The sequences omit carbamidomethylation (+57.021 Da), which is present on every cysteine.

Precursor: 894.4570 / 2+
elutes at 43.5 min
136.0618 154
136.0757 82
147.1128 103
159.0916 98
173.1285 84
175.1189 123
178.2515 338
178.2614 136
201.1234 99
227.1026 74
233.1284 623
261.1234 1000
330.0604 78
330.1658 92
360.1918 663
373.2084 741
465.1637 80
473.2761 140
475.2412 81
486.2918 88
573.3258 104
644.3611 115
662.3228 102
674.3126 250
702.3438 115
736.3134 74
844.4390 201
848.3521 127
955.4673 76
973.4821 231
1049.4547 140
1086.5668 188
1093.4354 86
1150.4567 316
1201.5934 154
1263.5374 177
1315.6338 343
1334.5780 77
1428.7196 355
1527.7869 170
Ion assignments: 147.1128 (y1 +K); 373.2084 (y3 +PE); 486.2918 (y4 +L); 573.3258 (y5 +S); 644.3611 (y6 +A); 844.4390 (y8 +AE); 973.4821 (y9 +E); 1086.5668 (y10 +L); 1201.5934 (y11 +D); 1315.6338 (y12 +N); 1428.7196 (y13 +L); 1527.7869 (y14 +V); 261.1234 (b2 +PY); 360.1918 (b3 +V); 473.2761 (b4 +L); 702.3438 (b6 +ND); 955.4673 (y9-H2O); 233.1284 (a2); 173.1285 (internal SL-CO); 201.1234 (internal SL); 227.1026 (internal PE); 136.0757 (imm(Y))
Peptide call: PYVLNDLEAEASLPEK
Certainty: secure
Modified residues: none
Elemental formula: C80H126N18O28
Theoretical neutral mass: 1786.8989 Da
Bonds covered: 12 of 15
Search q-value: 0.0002
Source protein: Nucleolar protein 16 (NOP16, Q9Y3C1)
Position in protein: 91-106
Order taken from the database: P1-Y2, A9-E10, P14-E15

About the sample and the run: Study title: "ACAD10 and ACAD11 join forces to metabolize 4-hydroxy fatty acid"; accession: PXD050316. Sample species: Homo sapiens. HA/SBP-tagged ACAD10 affinity-purified from HepG2 lysate with anti-HA or streptavidin beads; S-Trap digestion with trypsin/LysC; nano-LC reversed-phase C18 gradient; Orbitrap Fusion Lumos DDA with HCD, Orbitrap MS1/MS2; Proteome Discoverer Sequest search. The sample: material: cell lysate affinity pull-down; extract: anti-HA pull-down. Proteins were digested with trypsin. Acquisition: HCD on Orbitrap Fusion Lumos.